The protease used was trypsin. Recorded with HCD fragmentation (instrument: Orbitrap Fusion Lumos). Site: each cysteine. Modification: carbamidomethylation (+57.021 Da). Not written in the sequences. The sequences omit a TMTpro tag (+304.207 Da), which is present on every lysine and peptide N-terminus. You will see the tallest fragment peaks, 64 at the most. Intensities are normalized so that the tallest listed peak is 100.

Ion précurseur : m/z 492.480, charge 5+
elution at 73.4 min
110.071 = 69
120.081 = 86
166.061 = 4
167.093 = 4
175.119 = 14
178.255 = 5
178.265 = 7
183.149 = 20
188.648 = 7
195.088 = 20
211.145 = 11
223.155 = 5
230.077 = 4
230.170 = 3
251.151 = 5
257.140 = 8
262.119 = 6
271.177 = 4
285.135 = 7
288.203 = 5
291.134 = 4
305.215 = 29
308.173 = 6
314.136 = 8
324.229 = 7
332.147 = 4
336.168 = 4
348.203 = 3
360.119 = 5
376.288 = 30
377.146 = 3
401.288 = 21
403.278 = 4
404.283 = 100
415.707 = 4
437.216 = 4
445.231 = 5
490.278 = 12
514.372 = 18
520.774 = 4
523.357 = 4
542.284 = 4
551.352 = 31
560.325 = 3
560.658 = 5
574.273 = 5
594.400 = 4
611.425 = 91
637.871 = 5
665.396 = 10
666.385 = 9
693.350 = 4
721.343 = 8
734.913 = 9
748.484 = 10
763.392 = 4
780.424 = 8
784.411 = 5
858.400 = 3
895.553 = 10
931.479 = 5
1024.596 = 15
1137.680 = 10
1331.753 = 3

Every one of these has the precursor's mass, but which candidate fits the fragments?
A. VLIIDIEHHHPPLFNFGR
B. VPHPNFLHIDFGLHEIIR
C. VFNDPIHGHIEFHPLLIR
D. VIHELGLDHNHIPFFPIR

Answer: C, VFNDPIHGHIEFHPLLIR.

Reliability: confident, 99%
Explained peaks: 110.07 [Imm-H], 120.08 [Imm-F], 167.09 [internal HG-CO], 175.12 [y1], 183.15 [internal PI-CO], 195.09 [internal HG], 211.15 [internal PI], 223.16 [internal IH-CO], 230.08 [internal ND], 251.15 [internal IH], 257.14 [internal FH-CO], 262.12 [internal FN], 271.18 [y2-NH3], 285.14 [internal FH], 288.20 [y2], 305.22 [whole tag], 308.17 [internal IHG], 324.23 [internal PLL], 332.15 [internal HGH], 348.20 [internal PIH], 376.29 [a1], 377.15 [internal FND], 401.29 [y3], 404.28 [b1], 437.22 [internal GHIE], 445.23 [internal IHGH], 490.28 [y12^3], 514.37 [y4], 523.36 [a2], 542.28 [internal PIHGH], 551.35 [b2], 560.33 [y14^3], 560.66 [y14^3 iso1], 594.40 [y5-NH3], 611.43 [y5], 637.87 [y10^2], 665.40 [b3], 666.39 [y11^2], 734.91 [y12^2], 748.48 [y6], 763.39 [b4-NH3], 780.42 [b4], 895.55 [y7], 1024.60 [y8], 1137.68 [y9], 1331.75 [y11]